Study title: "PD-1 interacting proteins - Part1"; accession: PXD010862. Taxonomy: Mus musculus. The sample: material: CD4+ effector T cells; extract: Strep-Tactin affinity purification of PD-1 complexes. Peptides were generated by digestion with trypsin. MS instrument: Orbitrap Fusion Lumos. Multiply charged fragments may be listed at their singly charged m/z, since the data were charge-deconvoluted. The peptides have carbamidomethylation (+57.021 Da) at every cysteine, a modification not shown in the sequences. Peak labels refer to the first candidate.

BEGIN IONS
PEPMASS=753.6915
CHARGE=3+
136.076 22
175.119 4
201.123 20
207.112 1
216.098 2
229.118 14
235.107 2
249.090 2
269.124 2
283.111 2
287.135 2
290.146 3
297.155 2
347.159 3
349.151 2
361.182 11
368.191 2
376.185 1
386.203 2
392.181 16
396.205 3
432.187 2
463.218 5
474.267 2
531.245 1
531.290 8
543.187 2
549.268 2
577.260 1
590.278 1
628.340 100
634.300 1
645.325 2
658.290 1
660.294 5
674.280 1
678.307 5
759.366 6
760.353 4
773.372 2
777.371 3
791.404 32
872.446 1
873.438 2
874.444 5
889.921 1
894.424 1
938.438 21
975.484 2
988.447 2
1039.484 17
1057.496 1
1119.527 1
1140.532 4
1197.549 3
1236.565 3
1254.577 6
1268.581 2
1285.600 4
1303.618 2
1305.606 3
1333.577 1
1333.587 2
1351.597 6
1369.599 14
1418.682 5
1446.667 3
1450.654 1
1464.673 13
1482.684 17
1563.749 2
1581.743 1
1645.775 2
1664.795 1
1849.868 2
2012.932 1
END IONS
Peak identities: 175.119 (y(1) +R) | 290.146 (y(2) +D) | 361.182 (y(3) +A) | 474.267 (y(4) +I) | 531.290 (y(5) +G) | 628.340 (y(6) +P) | 791.404 (y(7) +Y) | 396.205 (y(7)^2) | 938.438 (y(8) +M(ox)) | 1039.484 (y(9) +T) | 1140.532 (y(10) +T) | 1197.549 (y(11) +G) | 1254.577 (y(12) +G) | 1369.599 (y(13) +S(fo)) | 1482.684 (y(14) +L) | 1581.743 (y(15) +V) | 229.118 (b(2) +DL) | 392.181 (b(3) +Y) | 463.218 (b(4) +A) | 577.260 (b(5) +N) | 678.307 (b(6) +T) | 777.371 (b(7) +V) | 1119.527 (b(11)) | 874.444 (y(8)-CH4SO) | 975.484 (y(9)-CH4SO) | 590.278 (y(11)-H2O^2) | 1236.565 (y(12)-H2O) | 1305.606 (y(13)-CH4SO) | 1351.597 (y(13)-H2O) | 1418.682 (y(14)-CH4SO) | 1464.673 (y(14)-H2O) | 1563.749 (y(15)-H2O) | 1664.795 (y(16)-H2O) | 889.921 (y(17)-H2O^2) | 1849.868 (y(18)-H2O) | 2012.932 (y(19)-H2O) | 660.294 (b(6)-H2O) | 759.366 (b(7)-H2O) | 760.353 (b(7)-NH3) | 872.446 (b(8)-H2O) | 873.438 (b(8)-NH3) | 1303.618 (b(13)-H2O) | 1450.654 (b(14)-H2O) | 201.123 (a(2)) | 549.268 (a(5)) | 207.112 (int YA-CO) | 216.098 (int NT) | 235.107 (int YA) | 249.090 (int TM(ox)) | 269.124 (int ANT-H2O) | 287.135 (int ANT) | 349.151 (int YAN) | 386.203 (int ANTV) | 136.076 (imm(Y))
Peptide candidates: {"DLYANTVLS(fo)GGTTM(ox)YPGIADR": 0.45, "DLYANTVLS(fo)GGTTM(ox)YPGLADR": 0.45}
The sequence fits with Ile and with Leu.
Precursor neutral mass: 2258.053 Da